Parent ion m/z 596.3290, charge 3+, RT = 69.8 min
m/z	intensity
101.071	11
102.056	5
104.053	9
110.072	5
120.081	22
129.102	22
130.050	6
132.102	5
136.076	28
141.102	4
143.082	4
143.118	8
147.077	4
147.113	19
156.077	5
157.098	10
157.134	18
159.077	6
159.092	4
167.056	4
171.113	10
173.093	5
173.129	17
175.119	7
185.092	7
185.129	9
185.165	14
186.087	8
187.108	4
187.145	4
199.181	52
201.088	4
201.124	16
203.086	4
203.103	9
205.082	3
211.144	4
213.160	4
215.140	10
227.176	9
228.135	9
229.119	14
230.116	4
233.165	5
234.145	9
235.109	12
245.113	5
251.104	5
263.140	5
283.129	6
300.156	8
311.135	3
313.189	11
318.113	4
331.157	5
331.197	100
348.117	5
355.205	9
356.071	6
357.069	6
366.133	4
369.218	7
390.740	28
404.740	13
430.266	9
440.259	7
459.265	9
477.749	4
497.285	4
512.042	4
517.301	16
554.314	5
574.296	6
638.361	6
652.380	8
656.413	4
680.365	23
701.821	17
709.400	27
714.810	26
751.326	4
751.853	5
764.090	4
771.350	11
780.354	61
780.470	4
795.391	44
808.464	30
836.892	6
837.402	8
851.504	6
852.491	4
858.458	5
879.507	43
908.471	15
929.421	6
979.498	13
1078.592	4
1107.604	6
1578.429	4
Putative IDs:
  APERVVGVALDYSVPSK	99%
Molecular formula: C80H131N21O25
Calculated monoisotopic mass: 1785.9625 Da
Share of listed intensity explained: 54%
Backbone bonds with an ion: 13 of 16
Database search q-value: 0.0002
Protein: UspA domain-containing protein (AXG93_3817s1360, A0A176W1T9)
Position in protein: 151-167
Species: Marchantia polymorpha
Observed mass: 1785.965 Da
Assigned peaks: E immonium (102.056) | y(1)-H2O (129.102) | Y immonium (136.076) | a(2) (141.102) | internal-VA-CO (143.118) | y(1) (147.113) | y(3)-H2O^2 (157.098) | internal-AL-CO (157.134) | internal-VA (171.113) | internal-PS (185.092) | internal-AL (185.129) | internal-SV (187.108) | internal-LD-CO (201.124) | internal-GVA (228.135) | internal-LD (229.119) | y(2) (234.145) | internal-YS (251.104) | internal-ALD (300.156) | y(3)-H2O (313.189) | y(3) (331.197) | internal-DYS-H2O (348.117) | b(7)^2 (355.205) | internal-DYS (366.133) | b(8)^2 (404.740) | y(4) (430.266) | b(9)^2 (440.259) | y(14)^3 (497.285) | y(5) (517.301) | b(11)^2 (554.314) | internal-PERVVG (638.361) | b(6) (652.380) | y(6) (680.365) | b(7) (709.400) | a(8) (780.470) | y(7) (795.391) | b(8) (808.464) | y(16)^2 (858.458) | b(9) (879.507) | y(8) (908.471) | y(9) (979.498) | y(10) (1078.592) | b(11) (1107.604)

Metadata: The analysed material came from Marchantia polymorpha. Proteins were subjected to digestion with trypsin. Spectra from Q Exactive, fragmentation method HCD.